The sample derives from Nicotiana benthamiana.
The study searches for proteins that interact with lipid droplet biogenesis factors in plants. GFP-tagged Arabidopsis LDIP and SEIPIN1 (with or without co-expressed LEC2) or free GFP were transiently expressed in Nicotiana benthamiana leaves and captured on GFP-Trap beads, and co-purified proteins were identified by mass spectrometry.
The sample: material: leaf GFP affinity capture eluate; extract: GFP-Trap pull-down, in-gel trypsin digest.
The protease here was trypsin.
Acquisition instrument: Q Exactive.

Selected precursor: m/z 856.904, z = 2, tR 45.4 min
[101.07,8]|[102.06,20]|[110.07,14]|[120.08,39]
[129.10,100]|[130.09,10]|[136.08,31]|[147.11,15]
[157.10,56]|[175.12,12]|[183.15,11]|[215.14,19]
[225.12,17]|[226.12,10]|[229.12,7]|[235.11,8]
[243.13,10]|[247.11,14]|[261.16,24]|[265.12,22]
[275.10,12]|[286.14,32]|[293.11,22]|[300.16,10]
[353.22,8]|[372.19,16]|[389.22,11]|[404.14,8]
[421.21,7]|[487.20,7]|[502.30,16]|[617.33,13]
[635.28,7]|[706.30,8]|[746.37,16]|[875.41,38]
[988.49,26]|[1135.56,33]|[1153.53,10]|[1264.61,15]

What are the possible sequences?
GVEYEFIEEDLQNK (very high, 99%)

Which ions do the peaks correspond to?
mz,ion
129.10,a2
157.10,b2
120.08,imm. F
875.41,y7
1135.56,y9
286.14,b3
136.08,imm. Y
988.49,y8
261.16,y2
293.11,int(EY)
265.12,int(EY-CO)
102.06,imm. E
215.14,int(IE-CO)
225.12,int(IE-H2O)
502.30,y4
746.37,y6
372.19,y3-NH3
147.11,y1
1264.61,y10
617.33,y5
275.10,int(EY-H2O)
389.22,y3
130.09,y1-NH3
243.13,int(IE)
101.07,imm. Q
229.12,int(VE)
487.20,int(IEED)

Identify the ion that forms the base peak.
The ion a2 accounts for m/z 129.10: the first 2 residues (GV), charge 1+, minus CO.

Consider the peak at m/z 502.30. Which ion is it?
m/z 502.30 is due to y4, that is, the last 4 residues (LQNK), charge 1+.

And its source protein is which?
Probable glutathione S-transferase (LOC104220794, A0A1U7VUK4, Nicotiana sylvestris), residues 26 to 39 (not unique: other genes encoding it, 9).

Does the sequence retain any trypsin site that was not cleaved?
No.